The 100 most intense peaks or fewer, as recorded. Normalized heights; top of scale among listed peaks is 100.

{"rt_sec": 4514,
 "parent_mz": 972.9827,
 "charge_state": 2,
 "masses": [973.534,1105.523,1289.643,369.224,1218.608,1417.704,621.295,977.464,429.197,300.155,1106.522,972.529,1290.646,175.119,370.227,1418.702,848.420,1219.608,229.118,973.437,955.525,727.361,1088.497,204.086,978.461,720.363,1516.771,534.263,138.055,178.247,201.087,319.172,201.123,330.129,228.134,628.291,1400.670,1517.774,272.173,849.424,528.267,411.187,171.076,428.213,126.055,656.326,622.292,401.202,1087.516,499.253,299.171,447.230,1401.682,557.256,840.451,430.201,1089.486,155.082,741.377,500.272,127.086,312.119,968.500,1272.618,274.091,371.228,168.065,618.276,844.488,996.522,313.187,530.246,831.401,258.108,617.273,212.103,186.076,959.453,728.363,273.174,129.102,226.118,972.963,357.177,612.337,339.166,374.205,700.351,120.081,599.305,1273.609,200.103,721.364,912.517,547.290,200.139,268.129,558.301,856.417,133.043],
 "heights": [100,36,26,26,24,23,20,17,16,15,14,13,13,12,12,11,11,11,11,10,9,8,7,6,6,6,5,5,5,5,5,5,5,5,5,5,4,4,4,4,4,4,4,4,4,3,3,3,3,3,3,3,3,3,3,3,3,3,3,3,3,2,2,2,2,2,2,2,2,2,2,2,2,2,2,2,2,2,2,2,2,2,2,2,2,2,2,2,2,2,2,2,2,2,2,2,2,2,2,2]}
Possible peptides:
- VEAEVQAIQEQVSSQGSR: almost certain, 99%
Mods: none
Share of listed intensity explained: 60%
Protein match: EMILIN-3 (EMILIN3, Q9NT22)
Position in protein: 626-643
Taxon: Homo sapiens
Neutral mass: 1943.951 Da
Order not shown by the fragments: V1-E2, G16-S17
Identified fragments: [(175.119, "y1"), (200.103, "int QA"), (200.139, "int VQ-CO"), (201.087, "int EA"), (201.123, "a2"), (228.134, "int VQ"), (229.118, "b2"), (258.108, "int QE"), (299.171, "int VQA"), (300.155, "b3"), (312.119, "int EAE-H2O"), (313.187, "int QAI"), (319.172, "y3"), (330.129, "int EAE"), (339.166, "int EVQ-H2O"), (357.177, "int EVQ"), (401.202, "a4"), (411.187, "b4-H2O"), (428.213, "int AEVQ"), (429.197, "b4"), (430.201, "b4+i"), (447.230, "y4"), (499.253, "int IQEQ"), (500.272, "a5"), (528.267, "b5"), (534.263, "y5"), (621.295, "y6"), (656.326, "b6"), (700.351, "y13-H2O^2"), (720.363, "y7"), (721.364, "y7+i"), (727.361, "b7"), (728.363, "b7+i"), (831.401, "y8-NH3"), (840.451, "b8"), (848.420, "y8"), (849.424, "y8+i"), (959.453, "y9-H2O"), (968.500, "b9"), (977.464, "y9"), (978.461, "y9+i"), (1087.516, "y10-H2O"), (1088.497, "y10-NH3"), (1105.523, "y10"), (1106.522, "y10+i"), (1218.608, "y11"), (1219.608, "y11+i"), (1272.618, "y12-NH3"), (1289.643, "y12"), (1290.646, "y12+i"), (1400.670, "y13-NH3"), (1401.682, "y13-NH3+i"), (1417.704, "y13"), (1418.702, "y13+i"), (1516.771, "y14"), (1517.774, "y14+i")]

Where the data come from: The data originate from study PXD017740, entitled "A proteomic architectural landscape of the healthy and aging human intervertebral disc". Sample from Homo sapiens. Peptides were generated by digestion with trypsin. Instrument: Orbitrap Fusion Lumos (fragmentation by HCD).